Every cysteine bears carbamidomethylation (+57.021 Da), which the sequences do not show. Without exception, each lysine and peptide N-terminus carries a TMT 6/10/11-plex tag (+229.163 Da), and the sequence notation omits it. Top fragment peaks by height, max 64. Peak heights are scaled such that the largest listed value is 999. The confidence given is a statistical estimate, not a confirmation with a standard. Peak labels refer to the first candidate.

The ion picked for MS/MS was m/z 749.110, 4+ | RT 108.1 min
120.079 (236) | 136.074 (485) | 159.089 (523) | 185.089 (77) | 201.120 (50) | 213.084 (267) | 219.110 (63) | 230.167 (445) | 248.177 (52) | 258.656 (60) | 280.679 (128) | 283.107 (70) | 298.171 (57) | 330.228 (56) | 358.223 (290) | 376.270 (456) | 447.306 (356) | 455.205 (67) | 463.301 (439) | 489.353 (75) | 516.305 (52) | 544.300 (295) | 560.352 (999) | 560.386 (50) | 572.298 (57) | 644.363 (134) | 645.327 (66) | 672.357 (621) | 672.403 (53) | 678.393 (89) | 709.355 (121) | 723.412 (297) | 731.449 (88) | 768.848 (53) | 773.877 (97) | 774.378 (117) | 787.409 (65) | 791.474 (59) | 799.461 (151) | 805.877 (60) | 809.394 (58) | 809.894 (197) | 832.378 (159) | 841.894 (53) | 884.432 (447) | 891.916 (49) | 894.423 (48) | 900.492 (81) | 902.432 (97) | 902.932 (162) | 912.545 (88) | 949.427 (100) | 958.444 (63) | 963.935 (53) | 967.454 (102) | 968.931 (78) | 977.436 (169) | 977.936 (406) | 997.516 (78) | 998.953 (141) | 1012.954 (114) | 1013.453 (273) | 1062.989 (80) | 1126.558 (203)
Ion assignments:
mz,ion
120.08,immonium F
136.07,immonium Y
159.09,immonium W
185.09,int PS
213.08,int PD
230.17,intact tag
280.68,y3(2+)
330.23,a1
358.22,b1
376.27,y1
455.21,int PDIE
463.30,y2
516.31,a2
544.30,b2
560.35,y3
644.36,a3
672.36,b3
723.41,y4
773.88,y12-64(2+)
774.38,y12-64(2+) isotope
805.88,y12(2+)
884.43,b5
997.52,b6
998.95,y15(2+)
1126.56,b7
Hits:
- QWQPDIEWAEQFSGAVM[Oxidation]YPSK and a sodium ion in place of a proton (+21.982 Da), position not fixed by the fragments | 90%
Source protein: NADH dehydrogenase [ubiquinone] iron-sulfur protein 2, mitochondrial (Ndufs2, Q91WD5); Position in protein: 36-56; Protein's organism: Mus musculus

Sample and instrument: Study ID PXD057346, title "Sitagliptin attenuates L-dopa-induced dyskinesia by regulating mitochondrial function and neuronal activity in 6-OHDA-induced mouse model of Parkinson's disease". The origin of the sample is Mus musculus. Conditions of this sample: run type: fraction series; material: striatum; mixed conditions: vehicle + L-dopa and sitagliptin + L-dopa; fraction: fraction 05. Digestion enzyme: trypsin. Spectra were recorded on Orbitrap Exploris 240 using HCD fragmentation.